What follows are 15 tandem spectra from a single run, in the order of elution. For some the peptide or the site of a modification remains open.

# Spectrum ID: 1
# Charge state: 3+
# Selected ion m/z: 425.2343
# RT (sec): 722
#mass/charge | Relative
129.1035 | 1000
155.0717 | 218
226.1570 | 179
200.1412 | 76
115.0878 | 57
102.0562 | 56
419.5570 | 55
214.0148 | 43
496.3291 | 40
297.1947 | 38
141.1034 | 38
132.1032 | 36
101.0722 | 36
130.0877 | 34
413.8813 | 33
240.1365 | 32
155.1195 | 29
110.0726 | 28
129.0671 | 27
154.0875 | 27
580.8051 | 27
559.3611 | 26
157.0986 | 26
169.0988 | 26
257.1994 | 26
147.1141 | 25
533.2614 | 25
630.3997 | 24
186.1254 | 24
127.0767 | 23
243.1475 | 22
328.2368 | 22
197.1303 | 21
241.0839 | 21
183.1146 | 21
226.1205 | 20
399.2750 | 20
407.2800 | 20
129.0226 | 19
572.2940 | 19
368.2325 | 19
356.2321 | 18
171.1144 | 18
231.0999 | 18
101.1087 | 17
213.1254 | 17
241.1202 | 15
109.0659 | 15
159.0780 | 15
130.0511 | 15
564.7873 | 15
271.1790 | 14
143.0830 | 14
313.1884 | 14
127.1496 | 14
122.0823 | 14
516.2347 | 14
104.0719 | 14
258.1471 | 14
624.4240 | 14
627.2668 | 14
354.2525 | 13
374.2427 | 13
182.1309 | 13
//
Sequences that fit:
* KEEEQAGKNKL (90%)
Precursor error: +10.7 ppm
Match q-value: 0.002
Matched peaks: 101.0722 [imm. Q]; 101.1087 [a1]; 102.0562 [imm. E]; 132.1032 [y1]; 240.1365 [b2-H2O]; 241.1202 [b2-NH3]; 258.1471 [b2]; 356.2321 [y3-H2O]; 374.2427 [y3]; 419.5570 [p-NH3^3]; 516.2347 [b4]; 559.3611 [y5]; 564.7873 [y10-NH3^2]; 627.2668 [b5-NH3]; 630.3997 [y6]

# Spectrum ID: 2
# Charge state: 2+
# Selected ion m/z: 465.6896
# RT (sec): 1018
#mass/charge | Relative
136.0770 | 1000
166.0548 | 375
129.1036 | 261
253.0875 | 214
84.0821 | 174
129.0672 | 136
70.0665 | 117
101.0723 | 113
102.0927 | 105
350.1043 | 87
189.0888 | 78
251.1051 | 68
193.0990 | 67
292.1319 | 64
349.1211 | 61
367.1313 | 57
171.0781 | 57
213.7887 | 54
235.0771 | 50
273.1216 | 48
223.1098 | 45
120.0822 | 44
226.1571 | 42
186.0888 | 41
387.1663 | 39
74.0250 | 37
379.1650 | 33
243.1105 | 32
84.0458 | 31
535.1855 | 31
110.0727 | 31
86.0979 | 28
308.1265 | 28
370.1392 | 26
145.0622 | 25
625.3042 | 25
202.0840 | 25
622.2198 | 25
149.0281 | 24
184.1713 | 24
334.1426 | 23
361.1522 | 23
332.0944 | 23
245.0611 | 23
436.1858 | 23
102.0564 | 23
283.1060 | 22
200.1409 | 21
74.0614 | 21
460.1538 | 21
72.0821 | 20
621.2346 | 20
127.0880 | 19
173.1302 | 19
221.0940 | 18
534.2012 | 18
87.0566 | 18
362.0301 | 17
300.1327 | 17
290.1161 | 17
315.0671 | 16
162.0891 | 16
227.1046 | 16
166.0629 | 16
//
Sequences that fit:
* AGYSGQNSM(+15.99) (99%)
Precursor error: +10.5 ppm
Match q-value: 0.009
Matched peaks: 84.0458 [imm. Q-NH3]; 87.0566 [imm. N]; 101.0723 [a2]; 102.0564 [y1-CH4SO]; 129.0672 [b2]; 136.0770 [imm. Y]; 145.0622 [internal SG]; 166.0548 [y1]; 186.0888 [internal GQ]; 189.0888 [y2-CH4SO]; 193.0990 [internal GY-CO]; 202.0840 [internal NS]; 221.0940 [internal GY]; 223.1098 [internal YS-CO]; 235.0771 [y2-H2O]; 243.1105 [internal QN]; 251.1051 [internal YS]; 253.0875 [y2]; 273.1216 [internal SGQ]; 290.1161 [internal GYS-H2O]; 292.1319 [b3]; 300.1327 [internal GQN]; 308.1265 [internal GYS]; 349.1211 [y3-H2O]; 350.1043 [y3-NH3]; 361.1522 [b4-H2O]; 367.1313 [y3]; 379.1650 [b4]; 387.1663 [internal SGQN]; 436.1858 [b5]; 534.2012 [y5-H2O]; 535.1855 [y5-NH3]; 621.2346 [y6-H2O]; 622.2198 [y6-NH3]

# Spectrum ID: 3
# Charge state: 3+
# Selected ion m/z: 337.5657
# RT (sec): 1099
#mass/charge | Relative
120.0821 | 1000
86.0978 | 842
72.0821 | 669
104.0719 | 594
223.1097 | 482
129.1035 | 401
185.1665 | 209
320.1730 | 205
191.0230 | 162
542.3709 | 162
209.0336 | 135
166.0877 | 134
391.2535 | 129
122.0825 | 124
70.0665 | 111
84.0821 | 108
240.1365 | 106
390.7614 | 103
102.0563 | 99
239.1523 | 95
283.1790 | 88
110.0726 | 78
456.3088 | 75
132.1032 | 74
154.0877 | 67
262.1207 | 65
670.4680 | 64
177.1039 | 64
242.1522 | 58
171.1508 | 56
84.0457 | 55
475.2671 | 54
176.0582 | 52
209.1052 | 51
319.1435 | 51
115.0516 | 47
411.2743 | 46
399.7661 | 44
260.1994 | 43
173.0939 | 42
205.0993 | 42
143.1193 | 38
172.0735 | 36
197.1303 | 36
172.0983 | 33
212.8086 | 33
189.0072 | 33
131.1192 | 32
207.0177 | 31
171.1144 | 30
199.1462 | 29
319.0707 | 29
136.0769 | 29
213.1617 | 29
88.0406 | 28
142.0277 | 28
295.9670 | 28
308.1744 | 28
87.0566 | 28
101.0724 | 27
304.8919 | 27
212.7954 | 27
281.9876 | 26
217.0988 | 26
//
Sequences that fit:
* VIQKPGKKL (99%)
Precursor error: +10.3 ppm
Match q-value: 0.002
Matched peaks: 70.0665 [imm. P]; 72.0821 [imm. V]; 84.0457 [imm. Q-NH3]; 84.0821 [imm. K-NH3]; 86.0978 [imm. L/I]; 101.0724 [imm. Q]; 132.1032 [y1]; 185.1665 [a2]; 213.1617 [b2]; 260.1994 [y2]; 283.1790 [internal KPG]; 391.2535 [y7-NH3^2]; 399.7661 [y7^2]; 411.2743 [internal KPGK]; 456.3088 [y8^2]; 542.3709 [y5]; 670.4680 [y6]

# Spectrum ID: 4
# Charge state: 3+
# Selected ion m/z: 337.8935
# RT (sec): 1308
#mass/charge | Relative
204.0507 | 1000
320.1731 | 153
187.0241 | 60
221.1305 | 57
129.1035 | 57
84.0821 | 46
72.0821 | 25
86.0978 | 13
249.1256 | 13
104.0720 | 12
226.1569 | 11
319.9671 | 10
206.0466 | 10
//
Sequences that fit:
* KALVKPKEV (60%)
Matched peaks: 72.0821 [imm. V]; 84.0821 [imm. K-NH3]; 86.0978 [imm. L/I]

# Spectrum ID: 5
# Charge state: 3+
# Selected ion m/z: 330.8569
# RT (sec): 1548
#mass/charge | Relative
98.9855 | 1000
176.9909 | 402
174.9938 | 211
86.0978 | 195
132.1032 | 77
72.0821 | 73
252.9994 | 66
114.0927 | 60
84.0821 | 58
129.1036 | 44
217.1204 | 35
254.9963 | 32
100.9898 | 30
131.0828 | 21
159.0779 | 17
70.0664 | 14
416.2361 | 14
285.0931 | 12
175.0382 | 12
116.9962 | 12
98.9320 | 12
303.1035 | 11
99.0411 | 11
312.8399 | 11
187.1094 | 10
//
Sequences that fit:
* KETKDVSAL (60%)
Matched peaks: 72.0821 [imm. V]; 84.0821 [imm. K-NH3]; 86.0978 [imm. L/I]; 114.0927 [y1-H2O]; 132.1032 [y1]

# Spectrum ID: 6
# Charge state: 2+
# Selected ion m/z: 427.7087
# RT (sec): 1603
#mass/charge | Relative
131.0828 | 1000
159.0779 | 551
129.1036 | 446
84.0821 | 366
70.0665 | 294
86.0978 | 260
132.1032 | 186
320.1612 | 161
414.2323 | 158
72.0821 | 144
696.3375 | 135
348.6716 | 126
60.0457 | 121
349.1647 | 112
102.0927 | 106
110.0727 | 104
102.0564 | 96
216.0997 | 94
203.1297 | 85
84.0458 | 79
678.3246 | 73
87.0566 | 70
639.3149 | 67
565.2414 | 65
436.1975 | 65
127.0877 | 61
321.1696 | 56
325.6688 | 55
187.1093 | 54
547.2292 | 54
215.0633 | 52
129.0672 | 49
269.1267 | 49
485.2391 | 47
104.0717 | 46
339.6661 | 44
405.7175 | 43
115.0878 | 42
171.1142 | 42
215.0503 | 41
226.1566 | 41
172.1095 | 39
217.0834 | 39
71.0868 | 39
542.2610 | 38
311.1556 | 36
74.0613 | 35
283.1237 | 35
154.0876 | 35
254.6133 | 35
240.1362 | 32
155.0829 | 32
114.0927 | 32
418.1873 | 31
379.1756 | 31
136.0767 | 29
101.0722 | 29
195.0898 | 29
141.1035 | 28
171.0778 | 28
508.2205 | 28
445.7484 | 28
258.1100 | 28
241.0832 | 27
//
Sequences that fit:
* SAGPGHSEL (99%)
Precursor error: +11.5 ppm
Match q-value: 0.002
Matched peaks: 60.0457 [a1]; 70.0665 [imm. P]; 84.0458 [imm. E-H2O]; 86.0978 [imm. L/I]; 101.0722 [internal AG-CO]; 102.0564 [imm. E]; 110.0727 [imm. H]; 114.0927 [y1-H2O]; 127.0877 [internal GP-CO]; 129.0672 [internal AG]; 131.0828 [a2]; 132.1032 [y1]; 155.0829 [internal GP]; 159.0779 [b2]; 195.0898 [internal GH]; 216.0997 [b3]; 217.0834 [internal SE]; 311.1556 [y6-H2O^2]; 320.1612 [y6^2]; 339.6661 [y7-H2O^2]; 348.6716 [y7^2]; 349.1647 [internal GPGH]; 379.1756 [internal PGHS]; 485.2391 [y4]; 508.2205 [internal PGHSE]; 542.2610 [y5]; 639.3149 [y6]; 678.3246 [y7-H2O]; 696.3375 [y7]

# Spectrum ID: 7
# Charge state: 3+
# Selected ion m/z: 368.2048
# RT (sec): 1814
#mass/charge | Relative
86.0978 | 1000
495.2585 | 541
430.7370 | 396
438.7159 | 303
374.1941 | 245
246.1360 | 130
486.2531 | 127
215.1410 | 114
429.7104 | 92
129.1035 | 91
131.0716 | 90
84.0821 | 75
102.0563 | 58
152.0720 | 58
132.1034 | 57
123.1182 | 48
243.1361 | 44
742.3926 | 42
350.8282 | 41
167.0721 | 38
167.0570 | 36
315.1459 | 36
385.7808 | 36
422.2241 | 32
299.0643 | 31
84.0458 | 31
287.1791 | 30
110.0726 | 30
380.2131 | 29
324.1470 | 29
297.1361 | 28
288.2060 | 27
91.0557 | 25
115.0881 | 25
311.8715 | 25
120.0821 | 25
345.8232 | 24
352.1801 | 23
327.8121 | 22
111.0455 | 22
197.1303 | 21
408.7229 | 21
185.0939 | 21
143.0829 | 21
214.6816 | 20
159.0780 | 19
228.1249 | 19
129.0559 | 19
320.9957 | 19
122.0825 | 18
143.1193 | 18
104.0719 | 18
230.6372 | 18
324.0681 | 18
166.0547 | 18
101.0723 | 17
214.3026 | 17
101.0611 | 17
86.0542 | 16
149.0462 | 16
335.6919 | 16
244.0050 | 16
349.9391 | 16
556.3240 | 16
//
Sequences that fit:
* IETGERERL (95%)
* IETGEERRL (5%)
Another sequence also explains some of the peaks.
Precursor error: +13.3 ppm
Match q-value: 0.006
Matched peaks (best match): 84.0458 [imm. E-H2O]; 86.0978 [imm. L/I]; 102.0563 [imm. E]; 132.1034 [y1]; 159.0780 [internal TG]; 215.1410 [a2]; 243.1361 [b2]; 287.1791 [y4^2]; 288.2060 [y2]; 380.2131 [y6^2]; 422.2241 [y7-NH3^2]; 430.7370 [y7^2]; 486.2531 [b8^2]; 495.2585 [y8^2]; 556.3240 [y4-NH3]; 742.3926 [y6-NH3]

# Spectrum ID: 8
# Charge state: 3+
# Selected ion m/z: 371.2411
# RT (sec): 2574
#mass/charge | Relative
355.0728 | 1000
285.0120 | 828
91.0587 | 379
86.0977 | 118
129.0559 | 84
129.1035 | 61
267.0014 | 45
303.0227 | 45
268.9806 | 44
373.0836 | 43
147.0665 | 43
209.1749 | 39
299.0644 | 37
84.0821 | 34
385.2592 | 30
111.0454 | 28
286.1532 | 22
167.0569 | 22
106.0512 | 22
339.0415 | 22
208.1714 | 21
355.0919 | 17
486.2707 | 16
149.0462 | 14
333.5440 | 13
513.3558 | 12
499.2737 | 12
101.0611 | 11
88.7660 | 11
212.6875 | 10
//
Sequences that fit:
* RESLIKPRL (90%)
Precursor error: +12.7 ppm
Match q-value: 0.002
Matched peaks: 84.0821 [imm. K-NH3]; 86.0977 [imm. L/I]; 286.1532 [b2]; 385.2592 [y3]; 486.2707 [b4]; 513.3558 [y4]

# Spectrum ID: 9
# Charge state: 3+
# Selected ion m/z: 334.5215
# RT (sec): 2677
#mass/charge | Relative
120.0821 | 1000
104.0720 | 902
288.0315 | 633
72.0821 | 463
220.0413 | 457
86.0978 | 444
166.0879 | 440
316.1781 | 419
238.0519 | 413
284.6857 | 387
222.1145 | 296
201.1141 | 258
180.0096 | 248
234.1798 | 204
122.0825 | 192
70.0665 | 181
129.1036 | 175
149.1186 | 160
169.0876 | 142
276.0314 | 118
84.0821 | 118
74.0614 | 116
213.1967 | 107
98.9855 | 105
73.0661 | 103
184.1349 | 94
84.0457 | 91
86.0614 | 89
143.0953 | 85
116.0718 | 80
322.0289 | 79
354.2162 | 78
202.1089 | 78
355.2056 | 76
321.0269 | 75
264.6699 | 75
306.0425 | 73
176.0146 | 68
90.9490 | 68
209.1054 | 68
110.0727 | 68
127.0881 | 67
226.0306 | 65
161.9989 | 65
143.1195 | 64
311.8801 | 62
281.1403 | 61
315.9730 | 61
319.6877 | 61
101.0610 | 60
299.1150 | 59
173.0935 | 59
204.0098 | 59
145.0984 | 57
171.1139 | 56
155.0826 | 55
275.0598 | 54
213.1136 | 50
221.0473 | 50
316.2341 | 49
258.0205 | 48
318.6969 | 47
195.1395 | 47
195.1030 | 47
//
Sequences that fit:
* VAHDKITAF (90%)
Precursor error: +8.5 ppm
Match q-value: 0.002
Matched peaks: 72.0821 [imm. V]; 74.0614 [imm. T]; 84.0821 [imm. K-NH3]; 86.0978 [imm. L/I]; 110.0727 [imm. H]; 120.0821 [imm. F]; 143.1195 [a2]; 166.0879 [y1]; 171.1139 [b2]

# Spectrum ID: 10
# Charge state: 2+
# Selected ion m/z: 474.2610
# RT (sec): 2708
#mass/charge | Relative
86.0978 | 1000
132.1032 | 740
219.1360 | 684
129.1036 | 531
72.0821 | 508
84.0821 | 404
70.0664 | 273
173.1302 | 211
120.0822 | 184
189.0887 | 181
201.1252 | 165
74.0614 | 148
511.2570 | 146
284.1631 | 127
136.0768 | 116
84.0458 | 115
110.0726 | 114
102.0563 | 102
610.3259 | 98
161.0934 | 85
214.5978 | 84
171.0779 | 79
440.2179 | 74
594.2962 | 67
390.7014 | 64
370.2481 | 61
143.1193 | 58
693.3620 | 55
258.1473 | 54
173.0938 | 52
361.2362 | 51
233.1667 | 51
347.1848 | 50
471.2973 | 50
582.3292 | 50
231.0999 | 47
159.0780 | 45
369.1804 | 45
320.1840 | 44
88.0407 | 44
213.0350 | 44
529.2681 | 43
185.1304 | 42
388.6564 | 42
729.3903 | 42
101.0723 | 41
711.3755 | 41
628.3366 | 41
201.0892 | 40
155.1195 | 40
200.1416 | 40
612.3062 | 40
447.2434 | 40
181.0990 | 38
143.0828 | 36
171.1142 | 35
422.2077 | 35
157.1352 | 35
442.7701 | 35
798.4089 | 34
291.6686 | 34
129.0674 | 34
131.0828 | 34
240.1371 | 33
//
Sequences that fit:
* EEKAAVTSL (98%)
Precursor error: +10.9 ppm
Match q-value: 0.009
Matched peaks: 72.0821 [imm. V]; 74.0614 [imm. T]; 84.0458 [imm. E-H2O]; 84.0821 [imm. K-NH3]; 86.0978 [imm. L/I]; 102.0563 [a1]; 132.1032 [y1]; 143.0828 [internal AA]; 143.1193 [internal AV-CO]; 161.0934 [internal TS-CO]; 171.0779 [internal TS-H2O]; 171.1142 [internal AV]; 189.0887 [internal TS]; 200.1416 [internal KA]; 201.1252 [y2-H2O]; 219.1360 [y2]; 231.0999 [a2]; 240.1371 [internal EK-H2O]; 258.1473 [internal EK]; 320.1840 [y3]; 369.1804 [b3-H2O]; 370.2481 [internal KAAV]; 440.2179 [b4-H2O]; 511.2570 [b5-H2O]; 529.2681 [b5]; 610.3259 [b6-H2O]; 628.3366 [b6]; 711.3755 [b7-H2O]; 729.3903 [b7]; 798.4089 [b8-H2O]

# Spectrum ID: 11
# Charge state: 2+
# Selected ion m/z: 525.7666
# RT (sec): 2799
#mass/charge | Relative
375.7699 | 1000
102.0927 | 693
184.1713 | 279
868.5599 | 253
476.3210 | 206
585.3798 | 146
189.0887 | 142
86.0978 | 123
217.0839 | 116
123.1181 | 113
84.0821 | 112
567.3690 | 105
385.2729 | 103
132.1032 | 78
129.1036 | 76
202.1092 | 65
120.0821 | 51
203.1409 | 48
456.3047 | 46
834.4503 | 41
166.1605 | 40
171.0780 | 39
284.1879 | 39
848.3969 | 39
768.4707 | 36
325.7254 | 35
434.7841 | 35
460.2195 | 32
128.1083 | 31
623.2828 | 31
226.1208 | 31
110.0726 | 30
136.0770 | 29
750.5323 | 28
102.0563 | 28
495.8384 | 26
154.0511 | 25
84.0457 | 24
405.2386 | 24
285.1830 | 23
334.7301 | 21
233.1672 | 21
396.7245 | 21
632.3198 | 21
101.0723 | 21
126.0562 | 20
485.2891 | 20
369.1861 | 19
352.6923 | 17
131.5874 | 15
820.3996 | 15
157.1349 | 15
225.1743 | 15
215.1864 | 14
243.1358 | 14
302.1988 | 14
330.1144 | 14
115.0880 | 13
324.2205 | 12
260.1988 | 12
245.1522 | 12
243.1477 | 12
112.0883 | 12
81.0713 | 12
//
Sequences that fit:
* SEEAM(+15.99)INKL (70%)
* SESRYPQAL (10%)
Another sequence also explains some of the peaks.
Matched peaks (best match): 84.0457 [imm. E-H2O]; 84.0821 [imm. K-NH3]; 86.0978 [imm. L/I]; 102.0563 [imm. E]; 132.1032 [y1]; 189.0887 [a2]; 217.0839 [b2]; 260.1988 [y2]; 460.2195 [b8^2]; 834.4503 [y7]

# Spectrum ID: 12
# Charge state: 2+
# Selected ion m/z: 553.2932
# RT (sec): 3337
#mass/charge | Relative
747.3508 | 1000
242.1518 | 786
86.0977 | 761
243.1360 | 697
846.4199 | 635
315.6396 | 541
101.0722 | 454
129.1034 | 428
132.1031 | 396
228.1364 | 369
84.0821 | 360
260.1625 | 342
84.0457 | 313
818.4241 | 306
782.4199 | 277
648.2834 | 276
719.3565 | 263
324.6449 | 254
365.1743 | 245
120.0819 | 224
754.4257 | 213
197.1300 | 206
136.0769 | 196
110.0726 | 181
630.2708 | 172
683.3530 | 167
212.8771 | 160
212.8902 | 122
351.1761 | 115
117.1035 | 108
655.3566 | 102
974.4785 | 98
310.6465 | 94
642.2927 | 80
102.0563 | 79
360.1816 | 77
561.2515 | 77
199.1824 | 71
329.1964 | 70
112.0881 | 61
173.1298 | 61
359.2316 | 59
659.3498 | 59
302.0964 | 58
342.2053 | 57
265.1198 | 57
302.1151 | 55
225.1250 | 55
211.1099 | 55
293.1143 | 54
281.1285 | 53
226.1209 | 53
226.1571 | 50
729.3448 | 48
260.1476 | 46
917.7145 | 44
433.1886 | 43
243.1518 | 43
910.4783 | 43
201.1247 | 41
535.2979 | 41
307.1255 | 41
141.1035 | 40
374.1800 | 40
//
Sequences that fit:
* REM(+15.99)QSVVQL (99%)
Precursor error: +10.9 ppm
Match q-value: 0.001
Matched peaks: 84.0457 [imm. E-H2O]; 86.0977 [imm. L/I]; 101.0722 [imm. Q]; 102.0563 [imm. E]; 112.0881 [imm. R-NH3]; 132.1031 [y1]; 228.1364 [internal VQ]; 242.1518 [y2-H2O]; 243.1360 [y2-NH3]; 243.1518 [y2-H2O isotope]; 260.1625 [y2]; 281.1285 [b4^2]; 315.6396 [b5-H2O^2]; 324.6449 [b5^2]; 342.2053 [y3-NH3]; 359.2316 [y3]; 365.1743 [b6-H2O^2]; 374.1800 [b6^2]; 433.1886 [b3]; 561.2515 [b4]; 630.2708 [b5-H2O]; 648.2834 [b5]; 683.3530 [b6-CH4SO]; 719.3565 [a6]; 729.3448 [b6-H2O]; 747.3508 [b6]; 782.4199 [b7-CH4SO]; 818.4241 [a7]; 846.4199 [b7]; 910.4783 [b8-CH4SO]; 974.4785 [b8]

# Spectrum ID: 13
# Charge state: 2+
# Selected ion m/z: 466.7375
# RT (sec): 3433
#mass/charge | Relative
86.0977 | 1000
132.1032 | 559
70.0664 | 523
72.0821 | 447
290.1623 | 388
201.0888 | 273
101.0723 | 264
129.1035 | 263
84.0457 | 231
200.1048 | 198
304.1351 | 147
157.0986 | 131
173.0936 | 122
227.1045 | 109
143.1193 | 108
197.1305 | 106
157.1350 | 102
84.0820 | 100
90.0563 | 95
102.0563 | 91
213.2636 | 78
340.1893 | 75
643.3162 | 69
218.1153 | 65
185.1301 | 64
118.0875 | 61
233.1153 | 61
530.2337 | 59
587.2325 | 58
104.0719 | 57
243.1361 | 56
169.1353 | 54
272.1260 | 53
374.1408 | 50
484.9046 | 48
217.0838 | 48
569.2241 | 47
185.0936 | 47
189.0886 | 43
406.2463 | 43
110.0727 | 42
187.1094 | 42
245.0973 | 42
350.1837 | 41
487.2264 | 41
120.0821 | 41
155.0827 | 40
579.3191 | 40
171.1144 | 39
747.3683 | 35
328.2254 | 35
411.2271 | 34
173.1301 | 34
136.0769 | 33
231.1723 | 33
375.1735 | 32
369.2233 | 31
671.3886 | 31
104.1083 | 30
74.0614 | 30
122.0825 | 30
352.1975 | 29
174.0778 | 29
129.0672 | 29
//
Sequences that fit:
* AEETSSPVI (98%)
Precursor error: +11.4 ppm
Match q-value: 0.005
Matched peaks: 70.0664 [imm. P]; 72.0821 [imm. V]; 74.0614 [imm. T]; 84.0457 [imm. E-H2O]; 86.0977 [imm. L/I]; 102.0563 [imm. E]; 132.1032 [y1]; 157.0986 [internal SP-CO]; 169.1353 [internal PV-CO]; 173.0936 [a2]; 185.0936 [internal SP]; 189.0886 [internal TS]; 197.1305 [internal PV]; 201.0888 [b2]; 231.1723 [y2]; 272.1260 [internal SSP]; 328.2254 [y3]; 587.2325 [b6-H2O]

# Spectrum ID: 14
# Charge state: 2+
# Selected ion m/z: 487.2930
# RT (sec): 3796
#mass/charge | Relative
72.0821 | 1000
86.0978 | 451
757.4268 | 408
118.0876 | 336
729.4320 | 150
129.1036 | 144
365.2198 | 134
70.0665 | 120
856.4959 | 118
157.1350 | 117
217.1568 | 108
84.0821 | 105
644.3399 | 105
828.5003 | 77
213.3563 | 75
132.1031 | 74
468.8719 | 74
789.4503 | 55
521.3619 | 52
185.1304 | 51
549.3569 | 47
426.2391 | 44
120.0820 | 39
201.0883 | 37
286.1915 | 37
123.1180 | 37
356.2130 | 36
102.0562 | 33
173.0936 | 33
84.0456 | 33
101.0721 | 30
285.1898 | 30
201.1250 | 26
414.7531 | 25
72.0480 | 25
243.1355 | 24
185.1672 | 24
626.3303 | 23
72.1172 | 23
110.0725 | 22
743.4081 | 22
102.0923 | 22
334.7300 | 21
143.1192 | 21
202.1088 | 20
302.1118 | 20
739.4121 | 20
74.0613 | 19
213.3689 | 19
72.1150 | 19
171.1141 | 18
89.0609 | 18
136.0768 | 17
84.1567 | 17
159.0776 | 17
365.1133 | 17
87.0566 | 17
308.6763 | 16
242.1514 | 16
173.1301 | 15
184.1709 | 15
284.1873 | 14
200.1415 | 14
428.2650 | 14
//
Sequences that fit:
* ALSRESLVV (99%)
Precursor error: +11.3 ppm
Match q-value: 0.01
Matched peaks: 72.0821 [imm. V]; 84.0456 [imm. E-H2O]; 86.0978 [imm. L/I]; 102.0562 [imm. E]; 118.0876 [y1]; 157.1350 [a2]; 173.1301 [internal LS-CO]; 185.1304 [b2]; 201.1250 [internal LS]; 217.1568 [y2]; 428.2650 [b4]; 626.3303 [b6-H2O]; 644.3399 [b6]; 729.4320 [a7]; 739.4121 [b7-H2O]; 757.4268 [b7]; 789.4503 [y7]; 828.5003 [a8]; 856.4959 [b8]

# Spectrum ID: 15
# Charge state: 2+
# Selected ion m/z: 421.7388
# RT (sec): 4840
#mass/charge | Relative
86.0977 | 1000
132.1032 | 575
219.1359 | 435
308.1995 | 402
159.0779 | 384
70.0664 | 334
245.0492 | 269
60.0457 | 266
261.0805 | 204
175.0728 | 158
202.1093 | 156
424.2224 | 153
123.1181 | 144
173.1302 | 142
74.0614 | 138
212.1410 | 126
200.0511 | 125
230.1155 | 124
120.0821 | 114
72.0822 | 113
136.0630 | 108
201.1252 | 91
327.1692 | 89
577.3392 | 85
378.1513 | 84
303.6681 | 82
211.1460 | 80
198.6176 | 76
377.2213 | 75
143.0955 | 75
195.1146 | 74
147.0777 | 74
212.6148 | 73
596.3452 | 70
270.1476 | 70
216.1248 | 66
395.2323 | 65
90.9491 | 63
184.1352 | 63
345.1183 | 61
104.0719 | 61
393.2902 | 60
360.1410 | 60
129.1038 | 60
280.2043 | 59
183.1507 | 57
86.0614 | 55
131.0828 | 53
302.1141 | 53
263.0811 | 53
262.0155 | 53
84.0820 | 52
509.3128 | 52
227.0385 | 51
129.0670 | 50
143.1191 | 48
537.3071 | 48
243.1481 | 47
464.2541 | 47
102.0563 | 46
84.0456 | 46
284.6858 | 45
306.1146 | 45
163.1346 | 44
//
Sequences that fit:
* TGAPPLSSL (95%)
Precursor error: +10.1 ppm
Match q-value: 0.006
Matched peaks: 60.0457 [imm. S]; 70.0664 [imm. P]; 74.0614 [a1]; 86.0977 [imm. L/I]; 129.0670 [internal GA]; 131.0828 [a2]; 132.1032 [y1]; 147.0777 [internal SS-CO]; 159.0779 [b2]; 175.0728 [internal SS]; 183.1507 [internal PL-CO]; 195.1146 [internal PP]; 201.1252 [y2-H2O]; 211.1460 [internal PL]; 219.1359 [y2]; 230.1155 [b3]; 308.1995 [internal PPL]; 327.1692 [b4]; 395.2323 [internal PPLS]; 424.2224 [b5]; 509.3128 [a6]; 537.3071 [b6]

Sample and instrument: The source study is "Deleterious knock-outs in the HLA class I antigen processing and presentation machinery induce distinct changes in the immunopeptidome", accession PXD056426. The sample derives from Homo sapiens. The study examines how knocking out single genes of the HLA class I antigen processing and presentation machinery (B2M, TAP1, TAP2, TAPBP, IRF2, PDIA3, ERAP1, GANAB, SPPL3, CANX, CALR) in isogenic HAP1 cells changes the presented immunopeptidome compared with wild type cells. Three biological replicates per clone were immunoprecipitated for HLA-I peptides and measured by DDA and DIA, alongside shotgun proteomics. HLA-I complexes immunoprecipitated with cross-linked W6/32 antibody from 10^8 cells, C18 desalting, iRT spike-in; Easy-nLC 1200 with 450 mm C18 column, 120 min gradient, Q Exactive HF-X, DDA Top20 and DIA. Take into account that no protease digestion was applied to these peptides. Note that fragmentation was by HCD.